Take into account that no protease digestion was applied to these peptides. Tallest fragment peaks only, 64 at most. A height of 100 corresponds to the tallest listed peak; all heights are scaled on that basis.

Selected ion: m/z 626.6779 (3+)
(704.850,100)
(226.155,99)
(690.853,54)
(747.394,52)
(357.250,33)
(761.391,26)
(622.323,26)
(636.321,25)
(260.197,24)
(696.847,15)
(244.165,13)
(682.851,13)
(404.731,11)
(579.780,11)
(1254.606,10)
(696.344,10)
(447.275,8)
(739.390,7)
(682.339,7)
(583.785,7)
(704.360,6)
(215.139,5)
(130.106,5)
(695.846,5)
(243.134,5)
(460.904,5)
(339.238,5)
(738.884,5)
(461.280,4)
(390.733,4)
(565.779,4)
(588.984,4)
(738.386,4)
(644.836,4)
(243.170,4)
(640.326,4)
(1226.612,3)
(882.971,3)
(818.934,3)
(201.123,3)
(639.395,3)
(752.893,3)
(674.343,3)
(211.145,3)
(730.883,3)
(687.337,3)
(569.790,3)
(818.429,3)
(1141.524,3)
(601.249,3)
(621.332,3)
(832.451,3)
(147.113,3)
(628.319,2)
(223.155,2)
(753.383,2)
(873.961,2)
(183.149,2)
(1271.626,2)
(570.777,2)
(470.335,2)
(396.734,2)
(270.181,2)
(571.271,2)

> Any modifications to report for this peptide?
No, nothing to report.

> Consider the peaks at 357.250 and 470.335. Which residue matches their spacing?
Here the gap is 113.085, a match for leucine or isoleucine (L/I) with its residue mass of 113.084.

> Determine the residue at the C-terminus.
Leucine or isoleucine [L/I].

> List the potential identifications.
LENEDRRSASLHLPKL [99%]

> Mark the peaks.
{"704.85": "b_12²⁺", "226.16": "internal-PK", "357.25": "y_3", "761.39": "b_13²⁺", "636.32": "b_11²⁺", "260.20": "y_2", "696.85": "b_12-NH3²⁺ M+1", "579.78": "b_10²⁺", "1254.61": "b_11-NH3", "696.34": "b_12-NH3²⁺", "215.14": "a_2", "695.85": "b_12-H2O²⁺", "243.13": "b_2", "339.24": "y_3-H2O", "588.98": "y_15³⁺", "243.17": "y_2-NH3", "882.97": "y_15²⁺", "201.12": "internal-SL", "639.40": "y_11²⁺", "211.15": "internal-LP", "1141.52": "b_10-NH3", "601.25": "b_5", "873.96": "b_15²⁺", "183.15": "internal-LP-CO", "1271.63": "b_11", "570.78": "b_10-H2O²⁺", "470.34": "y_4", "571.27": "b_10-NH3²⁺"}